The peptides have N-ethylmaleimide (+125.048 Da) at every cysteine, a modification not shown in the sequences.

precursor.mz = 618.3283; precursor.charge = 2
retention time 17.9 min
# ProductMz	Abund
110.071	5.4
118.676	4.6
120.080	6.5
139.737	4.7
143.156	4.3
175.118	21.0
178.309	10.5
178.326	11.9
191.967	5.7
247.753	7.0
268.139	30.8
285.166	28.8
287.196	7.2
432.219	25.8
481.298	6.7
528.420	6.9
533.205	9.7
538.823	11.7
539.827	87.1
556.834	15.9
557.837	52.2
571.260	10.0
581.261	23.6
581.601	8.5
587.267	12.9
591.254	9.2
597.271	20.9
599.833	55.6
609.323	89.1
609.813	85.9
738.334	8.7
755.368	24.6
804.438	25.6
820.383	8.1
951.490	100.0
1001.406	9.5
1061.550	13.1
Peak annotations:
- y1 +R, 175.118
- y4 +AGE, 432.219
- y7 +PPE, 755.368
- y9 +PV, 951.490
- b2 +QR, 285.166
- b7, 804.438
- b10 +AGE, 1061.550
- y7-17, 738.334
- b2-17, 268.139
- precursor-18^2, 609.323
- precursor-17^2, 609.813
Proposed peptides:
#1 QRPVPPEAGER (0.90)
Formula: C52H86N18O17
Error: +0.2 ppm
Share of listed intensity explained: 52%
Cleavages seen: 4 of 10
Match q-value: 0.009
Taxon: Rhodotorula toruloides
Order not fixed by the main ion series: Q1-R2, P3-V4, P5-E7, A8-E10

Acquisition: Species in the dataset: Yarrowia lipolytica and Rhodotorula toruloides. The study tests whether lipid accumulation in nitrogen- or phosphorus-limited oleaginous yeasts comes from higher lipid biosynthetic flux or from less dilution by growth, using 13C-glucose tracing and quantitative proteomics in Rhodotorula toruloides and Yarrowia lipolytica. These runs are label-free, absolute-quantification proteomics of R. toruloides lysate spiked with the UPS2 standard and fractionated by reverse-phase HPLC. Recorded for this sample: strain: IFO0880; material: cells; method: label-free data-dependent acquisition, Orbitrap Fusion Lumos. The proteins had been digested by trypsin. Acquired with HCD fragmentation.